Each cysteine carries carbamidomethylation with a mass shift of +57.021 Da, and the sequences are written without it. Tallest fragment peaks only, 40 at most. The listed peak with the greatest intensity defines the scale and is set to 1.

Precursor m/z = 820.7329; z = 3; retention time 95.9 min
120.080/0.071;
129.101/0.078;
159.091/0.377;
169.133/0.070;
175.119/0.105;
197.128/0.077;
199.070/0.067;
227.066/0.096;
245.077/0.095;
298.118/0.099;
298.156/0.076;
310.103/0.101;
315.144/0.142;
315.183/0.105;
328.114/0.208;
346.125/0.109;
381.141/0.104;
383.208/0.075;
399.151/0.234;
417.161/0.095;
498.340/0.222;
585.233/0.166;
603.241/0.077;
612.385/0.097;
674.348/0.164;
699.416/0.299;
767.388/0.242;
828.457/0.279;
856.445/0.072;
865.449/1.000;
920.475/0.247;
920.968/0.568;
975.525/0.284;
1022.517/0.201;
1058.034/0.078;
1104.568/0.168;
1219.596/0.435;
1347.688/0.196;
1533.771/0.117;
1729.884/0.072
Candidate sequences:
1. EDTAWQPVWKDEFESNPLLR	almost certain
Elemental formula: C112H162N28O35
Cleavages seen: 15 of 19
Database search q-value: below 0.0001
Organism: Pisum sativum
Measured neutral mass: 2459.177 Da
Stretches of unproven order: E1-D2, P7-V8, P17-L19
Peaks accounted for: 120.080 [immonium F]; 159.091 [immonium W]; 169.133 [internal-PV-CO]; 175.119 [y1]; 197.128 [internal-PV]; 227.066 [b2-H2O]; 245.077 [b2]; 315.144 [internal-WQ]; 315.183 [internal-WK]; 328.114 [b3-H2O]; 346.125 [b3]; 383.208 [internal-PVW]; 399.151 [b4-H2O]; 417.161 [b4]; 498.340 [y4]; 585.233 [b5-H2O]; 603.241 [b5]; 612.385 [y5]; 674.348 [y11++]; 699.416 [y6]; 767.388 [y12++]; 828.457 [y7]; 856.445 [y14-H2O++]; 865.449 [y14++]; 920.475 [y15-H2O++]; 920.968 [y15-NH3++]; 975.525 [y8]; 1022.517 [y16++]; 1058.034 [y17++]; 1104.568 [y9]; 1219.596 [y10]; 1347.688 [y11]; 1533.771 [y12]; 1729.884 [y14]

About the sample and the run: Sample organism: Lathyrus oleraceus. Experimental condition: material: chloroplast membrane fraction; extract: sucrose gradient membrane fraction, in-gel tryptic digest. Protease: trypsin. The measurements were made on Orbitrap Eclipse.